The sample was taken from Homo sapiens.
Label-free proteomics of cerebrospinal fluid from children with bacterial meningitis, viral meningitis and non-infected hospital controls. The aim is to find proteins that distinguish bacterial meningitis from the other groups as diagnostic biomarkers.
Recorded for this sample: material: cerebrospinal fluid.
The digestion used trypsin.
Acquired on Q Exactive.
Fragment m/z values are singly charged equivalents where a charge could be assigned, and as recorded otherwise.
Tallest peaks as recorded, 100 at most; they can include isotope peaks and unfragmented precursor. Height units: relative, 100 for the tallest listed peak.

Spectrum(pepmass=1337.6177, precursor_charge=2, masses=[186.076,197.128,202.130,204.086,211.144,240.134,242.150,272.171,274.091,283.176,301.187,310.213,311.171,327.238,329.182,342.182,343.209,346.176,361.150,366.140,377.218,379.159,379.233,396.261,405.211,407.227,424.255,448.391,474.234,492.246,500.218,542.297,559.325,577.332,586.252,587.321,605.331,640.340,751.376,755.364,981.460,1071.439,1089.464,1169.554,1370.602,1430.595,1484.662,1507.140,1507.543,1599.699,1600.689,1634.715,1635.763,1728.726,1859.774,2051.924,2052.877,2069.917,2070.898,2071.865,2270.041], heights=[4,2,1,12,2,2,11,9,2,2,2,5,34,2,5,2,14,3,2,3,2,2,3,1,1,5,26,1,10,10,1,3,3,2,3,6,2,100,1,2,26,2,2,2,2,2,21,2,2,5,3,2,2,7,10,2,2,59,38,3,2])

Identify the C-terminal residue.
Arginine, i.e. R.

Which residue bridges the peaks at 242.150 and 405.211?
Gap: 163.061 | Match: tyrosine (Y) | Residue mass: 163.063

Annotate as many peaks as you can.
- 640.340: y6
- 2069.917: y21
- 981.460: y9
- 1484.662: y16
- 343.209: y3
- 242.150: b3
- 474.234: b5-H2O
- 492.246: b5
- 1859.774: y19
- 272.171: y2
- 1728.726: y18
- 587.321: b6-H2O
- 1599.699: y17
- 586.252: internal PIMED
- 1370.602: y14
- 211.144: internal IP
- 577.332: a6
- 2270.041: y23
- 2051.924: y21-H2O
- 2052.877: y21-NH3
- 755.364: y7
- 1169.554: y11
- 377.218: a4
- 605.331: b6
- 342.182: internal PIM
- 405.211: b4

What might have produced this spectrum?
GAIYSIPIMEDGGGGSSTPEDPAEAPR
Probability correct: 99%
Not ruled out: nothing close

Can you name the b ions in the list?
b3, b4, b5 and b6.

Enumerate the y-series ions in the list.
y2, y3, y6, y7, y9, y11, y14, y16, y17, y18, y19, y21 and y23.